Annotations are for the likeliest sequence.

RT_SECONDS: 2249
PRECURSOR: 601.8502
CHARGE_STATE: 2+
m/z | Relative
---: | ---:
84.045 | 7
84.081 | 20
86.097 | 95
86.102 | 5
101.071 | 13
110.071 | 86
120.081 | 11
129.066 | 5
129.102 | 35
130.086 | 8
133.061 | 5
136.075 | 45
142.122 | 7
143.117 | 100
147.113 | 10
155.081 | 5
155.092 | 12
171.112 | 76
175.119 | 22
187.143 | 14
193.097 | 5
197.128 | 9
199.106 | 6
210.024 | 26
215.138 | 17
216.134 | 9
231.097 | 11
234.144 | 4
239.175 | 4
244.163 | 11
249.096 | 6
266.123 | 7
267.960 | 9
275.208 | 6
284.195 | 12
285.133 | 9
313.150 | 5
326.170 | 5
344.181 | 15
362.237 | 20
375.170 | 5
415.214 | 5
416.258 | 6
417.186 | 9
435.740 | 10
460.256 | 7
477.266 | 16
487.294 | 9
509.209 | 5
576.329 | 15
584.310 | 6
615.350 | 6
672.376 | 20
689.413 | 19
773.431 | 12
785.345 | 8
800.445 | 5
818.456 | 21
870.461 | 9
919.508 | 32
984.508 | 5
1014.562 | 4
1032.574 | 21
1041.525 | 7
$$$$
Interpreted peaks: 147.113 (y1), 275.208 (y2), 362.237 (y3), 477.266 (y4), 576.329 (y5), 689.413 (y6), 818.456 (y7), 919.508 (y8), 460.256 (y8++), 1032.574 (y9), 171.112 (b2), 284.195 (b3), 129.102 (y1-H2O), 130.086 (y1-NH3), 672.376 (y6-NH3), 800.445 (y7-H2O), 1014.562 (y9-H2O), 143.117 (a2), 187.143 (int. LT-CO), 197.128 (int. LT-H2O), 215.138 (int. LT), 216.134 (int. SK), 231.097 (int. TE), 326.170 (int. LTE-H2O), 344.181 (int. LTE), 415.214 (int. LVDS), 84.045 (imm E-H2O), 84.081 (imm K-NH3), 86.097 (imm L/I)
Match: AVLTELVDSKK
Est. probability: 0.99
Chemical formula: C53H95N13O18
Monoisotopic mass: 1201.6918 Da
Precursor mass error: -4.9 ppm
Intensity explained: 61%
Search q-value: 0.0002
Protein match: DNA-directed RNA polymerase subunit beta (rpoB, A0A0K2GAJ6)
Protein's organism: Nitrospira moscoviensis
Measured neutral mass: 1201.686 Da

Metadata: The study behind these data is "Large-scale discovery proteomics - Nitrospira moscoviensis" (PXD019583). Taxon: Nitrospira moscoviensis. Sample conditions: run type: fraction series; strain: M-1; genome: NZ_CP011801.1; material: cells; medium: NOB mineral salts medium with nitrite; setting: membrane bioreactor, steady state; extract: soluble protein fraction, high pH reversed-phase fractionated; fraction: high pH fraction 3. The protease used was trypsin. Instrument for these spectra: Q Exactive.